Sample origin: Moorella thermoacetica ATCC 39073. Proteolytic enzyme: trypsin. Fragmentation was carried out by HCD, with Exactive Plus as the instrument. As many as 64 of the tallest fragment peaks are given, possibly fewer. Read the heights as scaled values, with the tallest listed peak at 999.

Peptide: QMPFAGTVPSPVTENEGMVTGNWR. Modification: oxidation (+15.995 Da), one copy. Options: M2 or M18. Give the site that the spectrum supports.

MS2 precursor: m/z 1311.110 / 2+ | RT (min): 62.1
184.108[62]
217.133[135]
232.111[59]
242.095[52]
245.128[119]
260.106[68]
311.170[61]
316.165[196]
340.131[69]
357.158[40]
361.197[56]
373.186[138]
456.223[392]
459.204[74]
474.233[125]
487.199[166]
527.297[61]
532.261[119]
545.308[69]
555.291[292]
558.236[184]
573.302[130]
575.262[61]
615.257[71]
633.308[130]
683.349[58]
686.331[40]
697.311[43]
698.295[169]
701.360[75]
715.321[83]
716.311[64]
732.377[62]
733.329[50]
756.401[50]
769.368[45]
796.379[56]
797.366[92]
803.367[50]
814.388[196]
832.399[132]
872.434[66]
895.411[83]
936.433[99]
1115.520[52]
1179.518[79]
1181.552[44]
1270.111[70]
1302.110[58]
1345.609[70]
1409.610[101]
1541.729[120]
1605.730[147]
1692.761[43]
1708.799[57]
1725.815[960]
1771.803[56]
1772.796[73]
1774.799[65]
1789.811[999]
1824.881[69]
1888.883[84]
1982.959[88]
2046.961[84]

Evidence: b8 at 832.399, y14 at 1605.730 and y16 at 1789.811. Fits M18. Does not fit M2. The site is M18, and the peptide is written QMPFAGTVPSPVTENEGM(ox)VTGNWR.

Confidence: 99%
Peak assignments: int PF-CO 217.13; a2 232.11; b2-H2O 242.10; int PF 245.13; b2 260.11; int PFA 316.17; b3-NH3 340.13; b3 357.16; y2 361.20; int PFAG 373.19; int PFAGT 474.23; b4-NH3 487.20; y4 532.26; b5-NH3 558.24; int PFAGTV 573.30; b5 575.26; b6-NH3 615.26; y5 633.31; b7-H2O 715.32; b7-NH3 716.31; y6 732.38; b7 733.33; y14++ 803.37; b8-H2O 814.39; b8 832.40; y8-CH4SO 872.43; y16++ 895.41; y8 936.43; y10-CH4SO 1115.52; y10 1179.52; y22++ 1181.55; prec-H2O++ 1302.11; y12-CH4SO 1345.61; y12 1409.61; y14-CH4SO 1541.73; y14 1605.73; y15 1692.76; y16-CH4SO 1725.82; y16-H2O 1771.80; y16-NH3 1772.80; y16 1789.81; y17-CH4SO 1824.88; y17 1888.88; y19-CH4SO 1982.96; y19 2046.96